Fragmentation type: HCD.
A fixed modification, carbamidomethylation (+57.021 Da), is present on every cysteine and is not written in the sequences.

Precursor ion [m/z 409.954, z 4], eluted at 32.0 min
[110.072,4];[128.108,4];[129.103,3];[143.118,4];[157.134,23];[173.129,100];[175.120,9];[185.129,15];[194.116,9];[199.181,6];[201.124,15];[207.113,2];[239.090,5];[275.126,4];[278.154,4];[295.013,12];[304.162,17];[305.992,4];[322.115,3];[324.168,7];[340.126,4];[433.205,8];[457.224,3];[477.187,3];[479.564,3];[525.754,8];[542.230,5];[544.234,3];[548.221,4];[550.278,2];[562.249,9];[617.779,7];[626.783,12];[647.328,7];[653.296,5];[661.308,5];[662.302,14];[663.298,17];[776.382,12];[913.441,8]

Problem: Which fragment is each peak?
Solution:
y1+	175.12
y2+	304.16
y3+	433.21
y4+	562.25
y5+	663.30
y6+	776.38
y7+	913.44
y7++	457.22
y8++	525.75
y10++	626.78
y11++	662.30
y12+++	479.56
b2+	201.12
y4-H2O+	544.23
y10-H2O++	617.78
y11-H2O++	653.30
a2+	173.13
internal LA-CO	157.13
internal LA	185.13
internal HH	275.13
internal SDH-H2O	322.12
internal SDH	340.13
internal SDHH	477.19
H immonium	110.07

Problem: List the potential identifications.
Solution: SLLASDHHLTEEER, high, 99%

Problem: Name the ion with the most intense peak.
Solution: The peak at m/z 173.129 comes from a2+, that is, the first 2 residues (SL), charge 1+, minus CO.

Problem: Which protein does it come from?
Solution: Trafficking protein particle complex subunit 10 (TRAPPC10, P48553), residues 543 to 556.

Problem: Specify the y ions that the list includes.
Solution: y1, y2, y3, y4, y5, y6, y7, y8, y10, y11 and y12.